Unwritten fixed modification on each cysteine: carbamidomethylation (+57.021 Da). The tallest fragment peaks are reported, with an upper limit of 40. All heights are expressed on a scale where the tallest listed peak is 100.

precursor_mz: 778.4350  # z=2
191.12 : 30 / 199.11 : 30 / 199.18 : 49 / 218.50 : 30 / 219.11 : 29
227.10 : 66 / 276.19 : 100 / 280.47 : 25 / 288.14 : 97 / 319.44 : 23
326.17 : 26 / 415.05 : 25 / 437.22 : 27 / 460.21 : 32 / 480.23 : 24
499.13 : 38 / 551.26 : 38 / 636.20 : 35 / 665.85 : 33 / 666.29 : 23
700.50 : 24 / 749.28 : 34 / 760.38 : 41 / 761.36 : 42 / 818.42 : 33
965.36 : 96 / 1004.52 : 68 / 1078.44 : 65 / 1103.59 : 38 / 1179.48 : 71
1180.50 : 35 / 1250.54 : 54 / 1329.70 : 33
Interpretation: IIPEVSVTENVVEK
Certainty: 0.90
Alternative assignments: n/a
Modified residues: none
Molecular formula: C69H118N16O24
Mass error: +3.2 ppm
Explained intensity: 16%
Backbone bonds with an ion: 4 of 13
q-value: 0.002
Identified fragments:
a2	199.18
y7	818.42
y9	1004.52
y10	1103.59
y12	1329.70

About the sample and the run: The sample: organism: Plasmodium falciparum; strain: NF54; extract: streptavidin pull-down of biotinylated proteins; method: nanoLC-MS/MS Orbitrap Exploris 480 DDA positive mode. Proteolysis: trypsin. The technique used to fragment the peptides was HCD.